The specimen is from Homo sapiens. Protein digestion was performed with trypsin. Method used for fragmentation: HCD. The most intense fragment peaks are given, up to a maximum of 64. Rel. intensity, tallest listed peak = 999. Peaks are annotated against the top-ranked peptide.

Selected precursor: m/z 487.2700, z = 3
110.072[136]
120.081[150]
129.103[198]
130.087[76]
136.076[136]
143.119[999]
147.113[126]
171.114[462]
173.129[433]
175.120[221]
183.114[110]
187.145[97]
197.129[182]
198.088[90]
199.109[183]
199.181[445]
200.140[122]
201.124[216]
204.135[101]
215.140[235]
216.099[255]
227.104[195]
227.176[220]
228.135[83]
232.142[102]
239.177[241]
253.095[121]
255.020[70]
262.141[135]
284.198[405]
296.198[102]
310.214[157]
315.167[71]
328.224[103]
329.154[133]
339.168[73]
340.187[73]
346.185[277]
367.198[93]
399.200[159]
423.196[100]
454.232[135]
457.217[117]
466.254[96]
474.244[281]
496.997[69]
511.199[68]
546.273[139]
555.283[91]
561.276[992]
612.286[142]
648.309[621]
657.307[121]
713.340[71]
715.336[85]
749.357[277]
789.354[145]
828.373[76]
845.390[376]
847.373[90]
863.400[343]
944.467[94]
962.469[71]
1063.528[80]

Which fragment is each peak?
175.120 is y1+ +R, 232.142 is y2+ +G, 346.185 is y3+ +N, 474.244 is y4+ +Q, 561.276 is y5+ +S, 648.309 is y6+ +S, 749.357 is y7+ +T, 863.400 is y8+ +N, 962.469 is y9+ +V, 171.114 is b2+ +GL, 284.198 is b3+ +L, 329.154 is y3-NH3+, 457.217 is y4-NH3+, 845.390 is y8-H2O+, 423.196 is y8-H2O++, 143.119 is a2+, 173.129 is internal TV-CO, 183.114 is internal TV-H2O, 187.145 is internal LT-CO, 197.129 is internal LT-H2O, 198.088 is internal NT-H2O, 199.181 is internal LL-CO, 201.124 is internal TV, 215.140 is internal LT, 216.099 is internal NT, 227.176 is internal LL, 310.214 is internal LLT-H2O, 315.167 is internal TVN, 328.224 is internal LLT

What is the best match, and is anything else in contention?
{"GLLLTVNTSSQNGR": "very strong"}

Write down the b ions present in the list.
b2 and b3.

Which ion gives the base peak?
m/z 143.119 corresponds to a2+, i.e. the first 2 residues (GL), charge 1+, minus CO.

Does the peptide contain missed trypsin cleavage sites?
No missed sites.

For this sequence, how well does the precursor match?
Using the theoretical m/z of 487.2670, one obtains an error of +6.2 ppm.